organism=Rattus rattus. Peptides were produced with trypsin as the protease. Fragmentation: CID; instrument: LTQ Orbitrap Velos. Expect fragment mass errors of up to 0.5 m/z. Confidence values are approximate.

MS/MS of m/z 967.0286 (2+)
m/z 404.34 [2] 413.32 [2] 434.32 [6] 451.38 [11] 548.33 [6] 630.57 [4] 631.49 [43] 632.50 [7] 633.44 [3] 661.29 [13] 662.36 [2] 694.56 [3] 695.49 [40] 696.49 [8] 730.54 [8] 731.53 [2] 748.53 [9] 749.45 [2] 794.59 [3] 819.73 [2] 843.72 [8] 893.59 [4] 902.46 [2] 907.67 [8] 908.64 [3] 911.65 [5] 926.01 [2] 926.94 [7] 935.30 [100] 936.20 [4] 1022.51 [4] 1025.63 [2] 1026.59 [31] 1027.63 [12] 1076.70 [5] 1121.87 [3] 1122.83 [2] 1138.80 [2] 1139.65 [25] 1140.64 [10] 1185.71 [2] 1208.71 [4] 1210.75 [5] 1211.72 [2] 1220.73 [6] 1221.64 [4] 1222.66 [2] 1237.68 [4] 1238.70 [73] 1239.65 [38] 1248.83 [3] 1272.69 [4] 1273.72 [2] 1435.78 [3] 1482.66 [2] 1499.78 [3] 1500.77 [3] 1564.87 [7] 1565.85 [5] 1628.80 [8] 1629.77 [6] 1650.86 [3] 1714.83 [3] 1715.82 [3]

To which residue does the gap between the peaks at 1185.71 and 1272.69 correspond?
Spacing 86.98 -> serine (S), residue mass 87.03.

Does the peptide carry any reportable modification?
Modified: yes (an iTRAQ 8-plex tag on the N-terminus, oxidation on M10 and an iTRAQ 8-plex tag on K11).

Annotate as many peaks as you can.
451.38 y1 +K(+304.21); 695.49 y3 +PM(+15.99); 794.59 y4 +V; 907.67 y5 +L; 1022.51 y6 +D; 1185.71 y7 +Y; 1272.69 y8 +S; 1499.78 y10 +NL; 548.33 b2 +(+304.21)-EN; 661.29 b3 +L; 748.53 b4 +S; 911.65 b5 +Y; 1026.59 b6 +D; 1139.65 b7 +L; 1238.70 b8 +V; 1482.66 b10 +PM(+15.99); 730.54 b4-H2O; 893.59 b5-H2O; 1220.73 b8-H2O; 1210.75 a8; 662.36 b3 isotope; 696.49 y3 isotope; 749.45 b4 isotope; 908.64 y5 isotope; 1027.63 b6 isotope; 1140.64 b7 isotope; 1239.65 b8 isotope; 1273.72 y8 isotope; 1500.77 y10 isotope

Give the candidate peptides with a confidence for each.
(+304.21)-ENLSYDLVPM(+15.99)K(+304.21) - 99%

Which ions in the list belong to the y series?
y1, y3, y4, y5, y6, y7, y8 and y10.